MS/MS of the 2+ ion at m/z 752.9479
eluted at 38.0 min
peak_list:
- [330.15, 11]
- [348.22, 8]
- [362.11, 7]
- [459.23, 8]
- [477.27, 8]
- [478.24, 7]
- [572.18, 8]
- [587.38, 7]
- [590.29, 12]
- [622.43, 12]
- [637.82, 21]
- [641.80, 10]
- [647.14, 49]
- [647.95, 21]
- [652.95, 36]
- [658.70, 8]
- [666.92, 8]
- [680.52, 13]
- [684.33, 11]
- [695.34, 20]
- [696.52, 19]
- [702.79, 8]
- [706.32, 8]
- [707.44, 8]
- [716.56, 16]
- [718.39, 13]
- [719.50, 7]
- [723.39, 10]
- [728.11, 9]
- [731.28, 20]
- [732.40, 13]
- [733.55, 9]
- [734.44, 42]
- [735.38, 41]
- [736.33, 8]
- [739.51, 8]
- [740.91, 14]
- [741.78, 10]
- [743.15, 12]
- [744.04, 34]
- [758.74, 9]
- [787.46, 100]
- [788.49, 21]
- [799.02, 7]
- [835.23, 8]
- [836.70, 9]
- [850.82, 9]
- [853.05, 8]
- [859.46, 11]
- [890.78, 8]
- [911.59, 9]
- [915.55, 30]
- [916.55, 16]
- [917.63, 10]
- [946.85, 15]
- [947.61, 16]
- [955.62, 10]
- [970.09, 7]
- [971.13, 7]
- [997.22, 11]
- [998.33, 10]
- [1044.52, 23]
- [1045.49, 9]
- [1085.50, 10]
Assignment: ISFLEKPVLGFVR (0.99)
Modifications: none
Molecular formula: C73H117N17O17
Monoisotopic mass: 1503.8813 Da
Error: -0.1 ppm
Matched intensity: 35%
Bond coverage: 6 of 12
Source protein: Anion exchange protein (SLC4A1, Q2Z1P9)
Location: 250-262
Species: Equus caballus
Order not fixed by the main ion series: I1-S2, P7-L9, G10-R13
Peak labels: [(330.15, "b3-H2O"), (348.22, "b3"), (478.24, "y4"), (572.18, "b5-H2O"), (590.29, "b5"), (652.95, "y11++"), (718.39, "b6"), (719.50, "b6 isotope"), (744.04, "precursor-H2O++"), (787.46, "y7"), (788.49, "y7 isotope"), (915.55, "y8"), (916.55, "y8 isotope"), (1044.52, "y9"), (1045.49, "y9 isotope")]

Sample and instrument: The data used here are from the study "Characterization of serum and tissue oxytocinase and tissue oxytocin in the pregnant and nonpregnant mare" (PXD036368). Species sampled: Equus caballus. Digestion of the proteins employed trypsin. Mass spectrometer: Orbitrap Fusion. Low-resolution MS/MS; allow 0.5 m/z on fragment masses.